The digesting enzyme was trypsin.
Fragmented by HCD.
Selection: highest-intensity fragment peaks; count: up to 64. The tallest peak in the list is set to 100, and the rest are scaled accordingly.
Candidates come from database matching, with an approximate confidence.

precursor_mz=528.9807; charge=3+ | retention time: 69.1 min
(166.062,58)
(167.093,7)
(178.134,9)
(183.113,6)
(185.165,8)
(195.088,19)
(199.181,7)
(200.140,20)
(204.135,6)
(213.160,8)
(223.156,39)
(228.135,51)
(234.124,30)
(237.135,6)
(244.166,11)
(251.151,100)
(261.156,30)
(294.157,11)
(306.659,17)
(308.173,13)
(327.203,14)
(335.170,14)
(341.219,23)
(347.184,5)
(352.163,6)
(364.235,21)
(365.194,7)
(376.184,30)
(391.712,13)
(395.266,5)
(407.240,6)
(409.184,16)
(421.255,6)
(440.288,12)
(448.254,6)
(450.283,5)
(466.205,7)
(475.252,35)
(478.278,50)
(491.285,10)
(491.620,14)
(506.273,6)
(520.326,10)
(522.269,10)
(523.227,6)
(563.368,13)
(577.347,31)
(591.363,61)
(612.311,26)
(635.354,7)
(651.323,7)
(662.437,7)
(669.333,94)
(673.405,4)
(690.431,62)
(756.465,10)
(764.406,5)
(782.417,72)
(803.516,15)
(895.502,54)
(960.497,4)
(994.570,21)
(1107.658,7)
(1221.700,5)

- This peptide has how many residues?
  15 amino acid residues.

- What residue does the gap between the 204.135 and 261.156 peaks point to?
  That is a gap of 57.021, so it matches glycine (G) (residue mass 57.021).

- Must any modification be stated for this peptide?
  The answer is no.

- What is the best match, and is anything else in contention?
  IHINLVIIGHVDGGK
Probability correct: 0.99

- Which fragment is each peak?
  {"167.093": "internal-GH-28", "185.165": "internal-LV-28", "195.088": "internal-GH", "200.140": "internal-IN-28", "204.135": "y(2)", "213.160": "internal-LV", "223.156": "a(2)", "228.135": "internal-IN", "237.135": "internal-HV", "251.151": "b(2)", "261.156": "y(3)", "294.157": "internal-GHV", "306.659": "y(6)^2", "308.173": "internal-IGH", "327.203": "internal-NLV", "335.170": "y(7)^2", "341.219": "internal-INL", "352.163": "internal-HVD", "364.235": "b(3)", "365.194": "internal-HIN", "376.184": "y(4)", "391.712": "y(8)^2", "407.240": "internal-IGHV", "409.184": "internal-GHVD", "421.255": "internal-IIGH", "440.288": "internal-INLV", "448.254": "y(9)^2", "450.283": "a(4)", "475.252": "y(5)", "478.278": "b(4)", "491.285": "y(14)^3", "491.620": "y(14)^3+i", "563.368": "a(5)", "591.363": "b(5)", "612.311": "y(6)", "651.323": "y(7)-18", "662.437": "a(6)", "669.333": "y(7)", "673.405": "b(6)-17", "690.431": "b(6)", "764.406": "y(8)-18", "782.417": "y(8)", "803.516": "b(7)", "895.502": "y(9)", "994.570": "y(10)", "1107.658": "y(11)", "1221.700": "y(12)"}